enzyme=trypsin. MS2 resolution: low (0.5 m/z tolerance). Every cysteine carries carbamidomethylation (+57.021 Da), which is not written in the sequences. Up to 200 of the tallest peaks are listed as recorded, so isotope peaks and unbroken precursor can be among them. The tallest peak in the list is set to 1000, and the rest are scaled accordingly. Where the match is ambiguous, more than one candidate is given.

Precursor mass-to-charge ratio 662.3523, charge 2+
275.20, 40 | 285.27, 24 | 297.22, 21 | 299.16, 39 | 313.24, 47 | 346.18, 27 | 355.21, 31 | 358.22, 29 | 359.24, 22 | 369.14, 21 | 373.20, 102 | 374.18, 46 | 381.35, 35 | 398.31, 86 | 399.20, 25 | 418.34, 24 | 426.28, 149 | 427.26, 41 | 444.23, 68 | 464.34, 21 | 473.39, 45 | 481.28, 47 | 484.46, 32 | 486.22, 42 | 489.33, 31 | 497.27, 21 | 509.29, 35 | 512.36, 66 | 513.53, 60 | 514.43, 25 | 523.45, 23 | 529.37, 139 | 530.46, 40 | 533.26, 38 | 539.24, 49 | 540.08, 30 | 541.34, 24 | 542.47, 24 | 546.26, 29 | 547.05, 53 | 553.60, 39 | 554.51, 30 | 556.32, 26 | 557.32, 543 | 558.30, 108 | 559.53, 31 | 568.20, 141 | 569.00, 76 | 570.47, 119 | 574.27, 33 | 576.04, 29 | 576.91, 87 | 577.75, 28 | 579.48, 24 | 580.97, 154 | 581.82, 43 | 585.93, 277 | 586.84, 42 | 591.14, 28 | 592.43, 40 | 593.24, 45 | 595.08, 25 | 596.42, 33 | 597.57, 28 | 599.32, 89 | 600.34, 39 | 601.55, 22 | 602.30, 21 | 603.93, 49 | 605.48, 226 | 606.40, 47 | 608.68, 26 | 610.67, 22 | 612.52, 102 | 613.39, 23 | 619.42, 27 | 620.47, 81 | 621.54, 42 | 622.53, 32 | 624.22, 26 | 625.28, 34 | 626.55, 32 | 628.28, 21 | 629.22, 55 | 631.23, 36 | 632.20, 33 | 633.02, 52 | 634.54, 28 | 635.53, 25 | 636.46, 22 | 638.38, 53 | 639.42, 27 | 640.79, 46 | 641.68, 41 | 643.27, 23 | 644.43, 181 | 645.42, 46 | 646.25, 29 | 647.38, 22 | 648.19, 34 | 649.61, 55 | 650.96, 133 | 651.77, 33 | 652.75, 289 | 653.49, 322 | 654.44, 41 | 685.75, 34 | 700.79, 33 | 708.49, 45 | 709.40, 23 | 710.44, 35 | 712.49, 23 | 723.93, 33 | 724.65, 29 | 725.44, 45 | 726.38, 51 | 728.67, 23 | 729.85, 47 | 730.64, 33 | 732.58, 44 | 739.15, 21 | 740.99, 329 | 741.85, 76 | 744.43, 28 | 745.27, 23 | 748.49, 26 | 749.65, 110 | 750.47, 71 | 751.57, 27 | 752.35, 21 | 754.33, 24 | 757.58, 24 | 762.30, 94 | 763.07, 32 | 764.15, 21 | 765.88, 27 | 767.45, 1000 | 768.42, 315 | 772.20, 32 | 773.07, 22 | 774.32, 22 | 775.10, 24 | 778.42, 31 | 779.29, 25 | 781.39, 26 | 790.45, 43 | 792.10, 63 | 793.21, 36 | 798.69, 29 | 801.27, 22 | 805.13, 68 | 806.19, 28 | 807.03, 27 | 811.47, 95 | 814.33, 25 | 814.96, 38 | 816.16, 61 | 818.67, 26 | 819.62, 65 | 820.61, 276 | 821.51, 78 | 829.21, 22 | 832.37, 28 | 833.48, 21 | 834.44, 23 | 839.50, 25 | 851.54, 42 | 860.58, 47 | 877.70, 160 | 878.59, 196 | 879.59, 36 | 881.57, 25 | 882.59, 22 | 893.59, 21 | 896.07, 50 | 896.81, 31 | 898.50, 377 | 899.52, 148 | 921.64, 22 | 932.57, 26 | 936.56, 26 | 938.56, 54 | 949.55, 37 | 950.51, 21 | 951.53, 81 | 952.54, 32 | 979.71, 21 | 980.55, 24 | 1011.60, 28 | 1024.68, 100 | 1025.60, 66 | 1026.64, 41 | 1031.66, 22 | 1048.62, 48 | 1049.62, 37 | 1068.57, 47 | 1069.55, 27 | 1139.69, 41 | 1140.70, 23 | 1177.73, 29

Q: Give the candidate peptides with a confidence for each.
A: LAAGLMPAPEPEK [0.99]

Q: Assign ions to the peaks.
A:
m/z 313.24: b4
m/z 373.20: y3
m/z 398.31: a5
m/z 426.28: b5
m/z 427.26: b5 isotope
m/z 529.37: a6
m/z 557.32: b6
m/z 558.30: b6 isotope
m/z 570.47: y11^2
m/z 599.32: y5
m/z 600.34: y5 isotope
m/z 653.49: parent-18^2
m/z 725.44: b8
m/z 767.45: y7
m/z 768.42: y7 isotope
m/z 898.50: y8
m/z 899.52: y8 isotope
m/z 951.53: b10
m/z 952.54: b10 isotope
m/z 1048.62: b11
m/z 1049.62: b11 isotope
m/z 1068.57: y10
m/z 1069.55: y10 isotope

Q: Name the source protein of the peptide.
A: PB1 domain-containing protein (CHLRE_10g430501v5, A0A2K3D9U2), residues 475 to 487.

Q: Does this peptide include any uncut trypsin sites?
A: There are none.

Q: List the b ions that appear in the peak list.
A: b4, b5, b6, b8, b10 and b11.

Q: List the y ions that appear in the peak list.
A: y3, y5, y7, y8, y10 and y11.